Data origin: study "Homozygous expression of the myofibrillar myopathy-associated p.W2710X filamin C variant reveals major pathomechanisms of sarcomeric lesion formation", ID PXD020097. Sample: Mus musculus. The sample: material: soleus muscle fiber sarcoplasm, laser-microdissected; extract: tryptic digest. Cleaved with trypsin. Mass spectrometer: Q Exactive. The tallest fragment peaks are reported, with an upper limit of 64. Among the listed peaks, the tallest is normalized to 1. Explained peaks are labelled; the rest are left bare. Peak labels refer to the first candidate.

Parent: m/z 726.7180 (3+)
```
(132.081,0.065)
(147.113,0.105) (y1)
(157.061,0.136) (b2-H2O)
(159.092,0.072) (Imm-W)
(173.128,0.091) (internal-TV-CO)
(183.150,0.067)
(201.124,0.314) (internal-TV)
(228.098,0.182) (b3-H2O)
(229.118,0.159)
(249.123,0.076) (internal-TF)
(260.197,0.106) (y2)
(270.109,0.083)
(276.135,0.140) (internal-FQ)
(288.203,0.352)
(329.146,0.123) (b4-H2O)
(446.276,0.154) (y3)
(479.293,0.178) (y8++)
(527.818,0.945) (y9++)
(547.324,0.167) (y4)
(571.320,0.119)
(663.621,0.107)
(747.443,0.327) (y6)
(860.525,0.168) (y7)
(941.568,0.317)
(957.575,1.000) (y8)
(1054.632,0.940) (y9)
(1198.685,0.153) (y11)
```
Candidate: SSATFQSTVAGSPPISITWLK
Estimated confidence: 90%
Chemical formula: C99H156N24O31
Theoretical neutral mass: 2177.1368 Da
Precursor error: -2.1 ppm
Matched intensity: 81%
Backbone bonds with an ion: 9 of 20
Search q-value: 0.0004
Protein's organism: Mus musculus
Observed mass: 2177.132 Da
Order not shown by the fragments: S1-A10, G11-S12, S16-I17